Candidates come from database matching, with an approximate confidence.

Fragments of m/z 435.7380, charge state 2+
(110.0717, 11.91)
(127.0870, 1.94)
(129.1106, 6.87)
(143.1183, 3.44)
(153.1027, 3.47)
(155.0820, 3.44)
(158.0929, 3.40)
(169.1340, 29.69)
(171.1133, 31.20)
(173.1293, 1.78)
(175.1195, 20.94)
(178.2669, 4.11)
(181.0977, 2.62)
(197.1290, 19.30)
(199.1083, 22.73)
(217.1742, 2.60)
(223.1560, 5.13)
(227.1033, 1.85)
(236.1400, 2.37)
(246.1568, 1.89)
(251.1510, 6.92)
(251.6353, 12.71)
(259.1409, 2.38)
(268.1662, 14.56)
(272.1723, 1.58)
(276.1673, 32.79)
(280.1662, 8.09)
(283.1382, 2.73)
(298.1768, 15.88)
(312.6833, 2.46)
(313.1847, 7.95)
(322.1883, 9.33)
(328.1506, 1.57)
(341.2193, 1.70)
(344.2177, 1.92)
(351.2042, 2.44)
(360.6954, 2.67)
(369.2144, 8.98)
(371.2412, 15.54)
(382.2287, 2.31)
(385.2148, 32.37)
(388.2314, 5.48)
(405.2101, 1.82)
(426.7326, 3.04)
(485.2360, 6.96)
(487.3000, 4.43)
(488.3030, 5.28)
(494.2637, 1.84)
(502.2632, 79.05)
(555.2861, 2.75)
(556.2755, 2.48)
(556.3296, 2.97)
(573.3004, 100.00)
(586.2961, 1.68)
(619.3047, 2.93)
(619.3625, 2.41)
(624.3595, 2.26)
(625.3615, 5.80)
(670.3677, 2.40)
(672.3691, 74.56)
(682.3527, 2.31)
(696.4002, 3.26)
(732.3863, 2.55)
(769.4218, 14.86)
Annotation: 175.1195 = y1 +R, 276.1673 = y2 +T, 405.2101 = y3 +E, 502.2632 = y4 +P, 251.6353 = y4 2+, 573.3004 = y5 +A, 672.3691 = y6 +V, 769.4218 = y7 +P, 385.2148 = y7 2+, 199.1083 = b2 +TP, 298.1768 = b3 +V, 369.2144 = b4 +A, 158.0929 = y1-NH3, 259.1409 = y2-NH3, 485.2360 = y4-NH3, 555.2861 = y5-H2O, 556.2755 = y5-NH3, 181.0977 = b2-H2O, 280.1662 = b3-H2O, 351.2042 = b4-H2O, 171.1133 = a2, 341.2193 = a4, 426.7326 = parent-H2O 2+, 169.1340 = PV-CO internal, 197.1290 = PV internal, 227.1033 = PE internal, 268.1662 = PVA internal, 328.1506 = PET internal, 494.2637 = PVAPE internal
Match: TPVAPETR
Probability correct: 99%
Alternative assignments: nothing close
Mods: none | Calculated mass: 869.4607 Da | Bonds covered: 7 of 7 | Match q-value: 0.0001 | Stretches of unproven order: none

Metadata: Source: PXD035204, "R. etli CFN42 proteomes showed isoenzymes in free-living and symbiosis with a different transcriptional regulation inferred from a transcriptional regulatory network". The analysed material came from Rhizobium etli CFN 42. Conditions of this sample: strain: CFN42; material: free-living cells; setting: free-living culture; time: 6 h growth; medium: minimal medium with ammonium chloride and succinate. The proteins were cleaved with trypsin. Which instrument and fragmentation? LTQ and HCD.